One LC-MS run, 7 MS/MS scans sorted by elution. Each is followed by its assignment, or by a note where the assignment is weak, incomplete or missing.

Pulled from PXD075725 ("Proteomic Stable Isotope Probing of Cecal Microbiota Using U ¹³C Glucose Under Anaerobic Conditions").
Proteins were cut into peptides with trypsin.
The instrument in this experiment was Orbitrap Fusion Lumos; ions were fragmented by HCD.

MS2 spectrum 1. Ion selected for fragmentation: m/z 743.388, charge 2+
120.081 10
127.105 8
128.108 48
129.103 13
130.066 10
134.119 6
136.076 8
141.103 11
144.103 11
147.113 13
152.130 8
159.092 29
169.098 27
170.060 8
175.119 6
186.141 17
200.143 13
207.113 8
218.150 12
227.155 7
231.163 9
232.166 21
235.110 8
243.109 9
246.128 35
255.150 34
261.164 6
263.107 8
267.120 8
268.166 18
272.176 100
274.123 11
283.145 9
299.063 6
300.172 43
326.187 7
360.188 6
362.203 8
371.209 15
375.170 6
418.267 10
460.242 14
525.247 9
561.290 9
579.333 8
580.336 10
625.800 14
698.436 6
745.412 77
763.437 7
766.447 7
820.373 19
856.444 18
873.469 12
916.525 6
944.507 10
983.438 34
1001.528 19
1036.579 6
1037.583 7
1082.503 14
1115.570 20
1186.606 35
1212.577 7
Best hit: WLANGAQPTETVAK
How sure: almost certain
Alternatives: none found
Monoisotopic mass: 1484.7623 Da
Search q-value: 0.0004
Observed mass: 1484.761 Da
Labelled peaks:
120.081 10 n/a
127.105 8 n/a
128.108 48 n/a
129.103 13 y1-H2O
130.066 10 n/a
134.119 6 n/a
136.076 8 n/a
141.103 11 n/a
144.103 11 n/a
147.113 13 y1
152.130 8 n/a
159.092 29 immonium W
169.098 27 n/a
170.060 8 n/a
175.119 6 n/a
186.141 17 n/a
200.143 13 n/a
207.113 8 n/a
218.150 12 y2
227.155 7 n/a
231.163 9 n/a
232.166 21 n/a
235.110 8 n/a
243.109 9 internal ANG
246.128 35 n/a
255.150 34 n/a
261.164 6 n/a
263.107 8 n/a
267.120 8 n/a
268.166 18 n/a
272.176 100 a2
274.123 11 n/a
283.145 9 n/a
299.063 6 n/a
300.172 43 b2
326.187 7 n/a
360.188 6 n/a
362.203 8 n/a
371.209 15 b3
375.170 6 n/a
418.267 10 y4
460.242 14 n/a
525.247 9 b5-NH3
561.290 9 n/a
579.333 8 n/a
580.336 10 n/a
625.800 14 n/a
698.436 6 n/a
745.412 77 y7
763.437 7 n/a
766.447 7 n/a
820.373 19 n/a
856.444 18 y8-NH3
873.469 12 y8
916.525 6 n/a
944.507 10 y9
983.438 34 n/a
1001.528 19 y10
1036.579 6 n/a
1037.583 7 n/a
1082.503 14 n/a
1115.570 20 y11
1186.606 35 y12
1212.577 7 n/a

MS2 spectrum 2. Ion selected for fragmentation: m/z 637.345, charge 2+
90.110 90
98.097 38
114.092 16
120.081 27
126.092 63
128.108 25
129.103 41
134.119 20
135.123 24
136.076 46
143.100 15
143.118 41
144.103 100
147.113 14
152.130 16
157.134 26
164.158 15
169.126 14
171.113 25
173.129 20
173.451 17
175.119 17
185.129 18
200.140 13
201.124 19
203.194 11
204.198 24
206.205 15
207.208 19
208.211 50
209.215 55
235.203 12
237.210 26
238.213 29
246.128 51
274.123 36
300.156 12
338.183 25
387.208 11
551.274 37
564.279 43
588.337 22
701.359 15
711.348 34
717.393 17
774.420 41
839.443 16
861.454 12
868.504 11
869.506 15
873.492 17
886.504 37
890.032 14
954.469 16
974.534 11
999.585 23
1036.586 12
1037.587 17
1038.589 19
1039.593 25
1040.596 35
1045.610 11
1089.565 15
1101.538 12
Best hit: LADTVC[+57.0215]VTLGPK
How sure: highly likely
Alternatives: none found
Monoisotopic mass: 1272.6748 Da
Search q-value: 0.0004
Observed mass: 1272.675 Da
Labelled peaks:
90.110 90 n/a
98.097 38 n/a
114.092 16 n/a
120.081 27 n/a
126.092 63 n/a
128.108 25 n/a
129.103 41 y1-H2O
134.119 20 n/a
135.123 24 n/a
136.076 46 n/a
143.100 15 n/a
143.118 41 n/a
144.103 100 n/a
147.113 14 y1
152.130 16 n/a
157.134 26 a2
164.158 15 n/a
169.126 14 n/a
171.113 25 n/a
173.129 20 n/a
173.451 17 n/a
175.119 17 n/a
185.129 18 b2
200.140 13 n/a
201.124 19 n/a
203.194 11 n/a
204.198 24 n/a
206.205 15 n/a
207.208 19 n/a
208.211 50 n/a
209.215 55 n/a
235.203 12 n/a
237.210 26 n/a
238.213 29 n/a
246.128 51 n/a
274.123 36 n/a
300.156 12 b3
338.183 25 n/a
387.208 11 n/a
551.274 37 n/a
564.279 43 n/a
588.337 22 n/a
701.359 15 n/a
711.348 34 n/a
717.393 17 n/a
774.420 41 y7
839.443 16 n/a
861.454 12 n/a
868.504 11 n/a
869.506 15 n/a
873.492 17 y8
886.504 37 n/a
890.032 14 n/a
954.469 16 n/a
974.534 11 y9
999.585 23 n/a
1036.586 12 n/a
1037.587 17 n/a
1038.589 19 n/a
1039.593 25 n/a
1040.596 35 n/a
1045.610 11 n/a
1089.565 15 y10
1101.538 12 n/a
Apparently also in the isolation window: AVFDKFPEYR, 2+, precursor 636.32. Ions: b2 171.113, y1 175.119, y2 338.183, y4 564.279, y5 711.348, y6 839.443, y7 954.469, y8 1101.538

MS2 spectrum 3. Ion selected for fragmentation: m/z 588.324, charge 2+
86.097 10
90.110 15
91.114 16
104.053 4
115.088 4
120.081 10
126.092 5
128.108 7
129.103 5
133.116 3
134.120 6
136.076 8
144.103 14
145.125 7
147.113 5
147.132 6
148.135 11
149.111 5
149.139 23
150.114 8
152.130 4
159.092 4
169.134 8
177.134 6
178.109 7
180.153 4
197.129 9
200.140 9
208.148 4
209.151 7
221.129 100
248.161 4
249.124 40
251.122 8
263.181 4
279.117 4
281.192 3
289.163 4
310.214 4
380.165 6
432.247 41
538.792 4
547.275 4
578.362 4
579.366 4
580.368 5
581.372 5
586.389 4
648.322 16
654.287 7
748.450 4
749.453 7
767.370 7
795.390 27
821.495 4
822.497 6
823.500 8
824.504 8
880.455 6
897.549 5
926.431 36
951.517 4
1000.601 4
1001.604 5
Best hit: VPVLISYDNR
How sure: highly likely
Alternatives: none found
Monoisotopic mass: 1174.6346 Da
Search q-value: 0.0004
Observed mass: 1174.633 Da
Labelled peaks:
86.097 10 immonium L/I
90.110 15 n/a
91.114 16 n/a
104.053 4 n/a
115.088 4 n/a
120.081 10 n/a
126.092 5 n/a
128.108 7 n/a
129.103 5 n/a
133.116 3 n/a
134.120 6 n/a
136.076 8 immonium Y
144.103 14 n/a
145.125 7 n/a
147.113 5 n/a
147.132 6 n/a
148.135 11 n/a
149.111 5 n/a
149.139 23 n/a
150.114 8 n/a
152.130 4 n/a
159.092 4 n/a
169.134 8 a2
177.134 6 n/a
178.109 7 n/a
180.153 4 n/a
197.129 9 b2
200.140 9 n/a
208.148 4 n/a
209.151 7 n/a
221.129 100 n/a
248.161 4 n/a
249.124 40 n/a
251.122 8 n/a
263.181 4 n/a
279.117 4 n/a
281.192 3 n/a
289.163 4 y2
310.214 4 n/a
380.165 6 n/a
432.247 41 n/a
538.792 4 y9 2+
547.275 4 n/a
578.362 4 n/a
579.366 4 n/a
580.368 5 n/a
581.372 5 n/a
586.389 4 n/a
648.322 16 n/a
654.287 7 y5
748.450 4 n/a
749.453 7 n/a
767.370 7 y6
795.390 27 n/a
821.495 4 n/a
822.497 6 n/a
823.500 8 n/a
824.504 8 n/a
880.455 6 y7
897.549 5 n/a
926.431 36 n/a
951.517 4 n/a
1000.601 4 n/a
1001.604 5 n/a

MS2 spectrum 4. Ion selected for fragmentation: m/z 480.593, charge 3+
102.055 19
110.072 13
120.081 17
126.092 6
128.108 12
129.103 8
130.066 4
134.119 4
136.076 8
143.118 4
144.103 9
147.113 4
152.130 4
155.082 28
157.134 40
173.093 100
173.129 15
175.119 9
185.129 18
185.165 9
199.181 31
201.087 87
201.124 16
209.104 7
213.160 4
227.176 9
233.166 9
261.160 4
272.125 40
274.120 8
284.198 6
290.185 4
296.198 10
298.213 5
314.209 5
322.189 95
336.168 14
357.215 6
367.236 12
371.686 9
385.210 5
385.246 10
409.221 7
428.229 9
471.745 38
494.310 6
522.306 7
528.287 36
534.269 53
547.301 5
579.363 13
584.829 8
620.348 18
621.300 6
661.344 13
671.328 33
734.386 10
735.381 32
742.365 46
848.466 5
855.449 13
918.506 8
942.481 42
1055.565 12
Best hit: AEAIISIAHPDFR
How sure: almost certain
Alternatives: none found
Monoisotopic mass: 1438.7569 Da
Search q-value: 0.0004
Observed mass: 1438.757 Da
Labelled peaks:
102.055 19 immonium E
110.072 13 immonium H
120.081 17 immonium F
126.092 6 n/a
128.108 12 n/a
129.103 8 n/a
130.066 4 n/a
134.119 4 n/a
136.076 8 n/a
143.118 4 n/a
144.103 9 n/a
147.113 4 n/a
152.130 4 n/a
155.082 28 n/a
157.134 40 internal AI-CO
173.093 100 a2
173.129 15 internal IS-CO
175.119 9 y1
185.129 18 internal AI
185.165 9 n/a
199.181 31 internal II-CO
201.087 87 b2
201.124 16 internal IS
209.104 7 internal AH
213.160 4 n/a
227.176 9 internal II
233.166 9 n/a
261.160 4 n/a
272.125 40 b3
274.120 8 n/a
284.198 6 n/a
290.185 4 n/a
296.198 10 internal IIS-H2O
298.213 5 internal AII
314.209 5 internal IIS
322.189 95 y2
336.168 14 y5 2+
357.215 6 a4
367.236 12 n/a
371.686 9 y6 2+
385.210 5 b4
385.246 10 internal AIIS
409.221 7 internal SIAH
428.229 9 y7 2+
471.745 38 y8 2+
494.310 6 n/a
522.306 7 n/a
528.287 36 y9 2+
534.269 53 y4
547.301 5 n/a
579.363 13 n/a
584.829 8 y10 2+
620.348 18 y11 2+
621.300 6 n/a
661.344 13 n/a
671.328 33 y5
734.386 10 n/a
735.381 32 n/a
742.365 46 y6
848.466 5 n/a
855.449 13 y7
918.506 8 n/a
942.481 42 y8
1055.565 12 y9

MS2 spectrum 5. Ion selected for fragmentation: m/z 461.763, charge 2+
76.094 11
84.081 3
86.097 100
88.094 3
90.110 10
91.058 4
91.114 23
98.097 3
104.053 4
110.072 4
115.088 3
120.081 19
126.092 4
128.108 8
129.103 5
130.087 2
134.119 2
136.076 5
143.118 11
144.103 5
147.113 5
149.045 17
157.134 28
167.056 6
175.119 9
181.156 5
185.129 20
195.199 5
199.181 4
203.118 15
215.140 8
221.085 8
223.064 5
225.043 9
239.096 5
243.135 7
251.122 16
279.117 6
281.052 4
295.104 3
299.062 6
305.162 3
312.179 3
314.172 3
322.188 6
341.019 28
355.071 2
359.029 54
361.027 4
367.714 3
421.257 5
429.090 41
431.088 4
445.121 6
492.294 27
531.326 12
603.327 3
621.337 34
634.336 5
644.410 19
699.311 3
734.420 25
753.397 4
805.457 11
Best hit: FMIGLVSR
How sure: about even
Alternatives: FMIGIVSR (about even)
Observed mass: 921.511 Da
Labelled peaks (first sequence):
76.094 11 n/a
84.081 3 n/a
86.097 100 immonium L/I
88.094 3 n/a
90.110 10 n/a
91.058 4 n/a
91.114 23 n/a
98.097 3 n/a
104.053 4 immonium M
110.072 4 n/a
115.088 3 n/a
120.081 19 immonium F
126.092 4 n/a
128.108 8 n/a
129.103 5 n/a
130.087 2 n/a
134.119 2 n/a
136.076 5 n/a
143.118 11 n/a
144.103 5 n/a
147.113 5 n/a
149.045 17 n/a
157.134 28 n/a
167.056 6 n/a
175.119 9 y1
181.156 5 n/a
185.129 20 n/a
195.199 5 n/a
199.181 4 n/a
203.118 15 n/a
215.140 8 n/a
221.085 8 n/a
223.064 5 n/a
225.043 9 n/a
239.096 5 n/a
243.135 7 n/a
251.122 16 a2
279.117 6 b2
281.052 4 n/a
295.104 3 n/a
299.062 6 n/a
305.162 3 n/a
312.179 3 n/a
314.172 3 n/a
322.188 6 n/a
341.019 28 n/a
355.071 2 n/a
359.029 54 n/a
361.027 4 n/a
367.714 3 n/a
421.257 5 n/a
429.090 41 n/a
431.088 4 n/a
445.121 6 n/a
492.294 27 n/a
531.326 12 y5
603.327 3 n/a
621.337 34 n/a
634.336 5 n/a
644.410 19 y6
699.311 3 n/a
734.420 25 n/a
753.397 4 n/a
805.457 11 n/a

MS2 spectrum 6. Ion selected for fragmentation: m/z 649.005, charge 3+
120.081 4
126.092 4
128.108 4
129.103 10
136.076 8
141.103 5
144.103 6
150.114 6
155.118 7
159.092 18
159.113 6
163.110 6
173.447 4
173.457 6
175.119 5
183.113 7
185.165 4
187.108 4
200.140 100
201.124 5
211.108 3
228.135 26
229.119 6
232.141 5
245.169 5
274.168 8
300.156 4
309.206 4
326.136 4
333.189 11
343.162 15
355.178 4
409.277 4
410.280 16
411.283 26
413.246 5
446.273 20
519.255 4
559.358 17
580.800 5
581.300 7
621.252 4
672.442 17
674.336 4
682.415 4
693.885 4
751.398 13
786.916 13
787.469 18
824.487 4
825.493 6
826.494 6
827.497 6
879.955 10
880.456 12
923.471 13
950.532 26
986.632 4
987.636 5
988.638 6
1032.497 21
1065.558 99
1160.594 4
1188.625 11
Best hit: VSWADIIKPDSTINTER
How sure: almost certain
Alternatives: none found
Monoisotopic mass: 1943.9953 Da
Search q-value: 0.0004
Observed mass: 1943.993 Da
Labelled peaks:
120.081 4 n/a
126.092 4 n/a
128.108 4 n/a
129.103 10 n/a
136.076 8 n/a
141.103 5 n/a
144.103 6 n/a
150.114 6 n/a
155.118 7 n/a
159.092 18 immonium W
159.113 6 a2
163.110 6 n/a
173.447 4 n/a
173.457 6 n/a
175.119 5 y1
183.113 7 n/a
185.165 4 n/a
187.108 4 b2
200.140 100 n/a
201.124 5 n/a
211.108 3 n/a
228.135 26 n/a
229.119 6 n/a
232.141 5 n/a
245.169 5 n/a
274.168 8 n/a
300.156 4 n/a
309.206 4 n/a
326.136 4 n/a
333.189 11 n/a
343.162 15 n/a
355.178 4 b3-H2O
409.277 4 n/a
410.280 16 n/a
411.283 26 n/a
413.246 5 n/a
446.273 20 n/a
519.255 4 y4
559.358 17 n/a
580.800 5 y10 2+
581.300 7 n/a
621.252 4 n/a
672.442 17 n/a
674.336 4 n/a
682.415 4 n/a
693.885 4 y12 2+
751.398 13 y13 2+
786.916 13 y14 2+
787.469 18 n/a
824.487 4 n/a
825.493 6 n/a
826.494 6 n/a
827.497 6 n/a
879.955 10 y15 2+
880.456 12 y15 2+ isotope
923.471 13 y16 2+
950.532 26 n/a
986.632 4 n/a
987.636 5 n/a
988.638 6 n/a
1032.497 21 y9
1065.558 99 n/a
1160.594 4 y10
1188.625 11 n/a

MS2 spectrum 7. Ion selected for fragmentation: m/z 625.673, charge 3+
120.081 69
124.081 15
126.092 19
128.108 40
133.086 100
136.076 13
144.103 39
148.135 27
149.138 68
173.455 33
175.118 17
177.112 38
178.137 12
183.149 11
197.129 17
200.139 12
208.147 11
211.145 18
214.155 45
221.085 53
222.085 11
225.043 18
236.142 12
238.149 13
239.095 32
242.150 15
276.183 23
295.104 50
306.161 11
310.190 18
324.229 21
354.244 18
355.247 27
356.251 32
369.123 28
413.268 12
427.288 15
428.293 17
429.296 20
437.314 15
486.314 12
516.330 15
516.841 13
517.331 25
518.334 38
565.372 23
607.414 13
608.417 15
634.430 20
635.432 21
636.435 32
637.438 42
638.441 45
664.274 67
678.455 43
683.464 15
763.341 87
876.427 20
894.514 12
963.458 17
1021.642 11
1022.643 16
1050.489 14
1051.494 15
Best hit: QIPLIIFSSLVNDEMR
How sure: almost certain
Alternatives: none found
Monoisotopic mass: 1873.9972 Da
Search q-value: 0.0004
Observed mass: 1873.997 Da
Labelled peaks:
120.081 69 immonium F
124.081 15 n/a
126.092 19 n/a
128.108 40 n/a
133.086 100 n/a
136.076 13 n/a
144.103 39 n/a
148.135 27 n/a
149.138 68 n/a
173.455 33 n/a
175.118 17 y1
177.112 38 n/a
178.137 12 n/a
183.149 11 n/a
197.129 17 n/a
200.139 12 n/a
208.147 11 n/a
211.145 18 n/a
214.155 45 a2
221.085 53 n/a
222.085 11 n/a
225.043 18 n/a
236.142 12 n/a
238.149 13 n/a
239.095 32 n/a
242.150 15 b2
276.183 23 n/a
295.104 50 n/a
306.161 11 y2
310.190 18 n/a
324.229 21 internal IPL
354.244 18 n/a
355.247 27 n/a
356.251 32 n/a
369.123 28 n/a
413.268 12 n/a
427.288 15 n/a
428.293 17 n/a
429.296 20 n/a
437.314 15 internal IPLI
486.314 12 n/a
516.330 15 n/a
516.841 13 n/a
517.331 25 n/a
518.334 38 n/a
565.372 23 b5
607.414 13 n/a
608.417 15 n/a
634.430 20 n/a
635.432 21 n/a
636.435 32 n/a
637.438 42 n/a
638.441 45 n/a
664.274 67 y5
678.455 43 b6
683.464 15 n/a
763.341 87 y6
876.427 20 y7
894.514 12 n/a
963.458 17 y8
1021.642 11 n/a
1022.643 16 n/a
1050.489 14 y9
1051.494 15 y9 isotope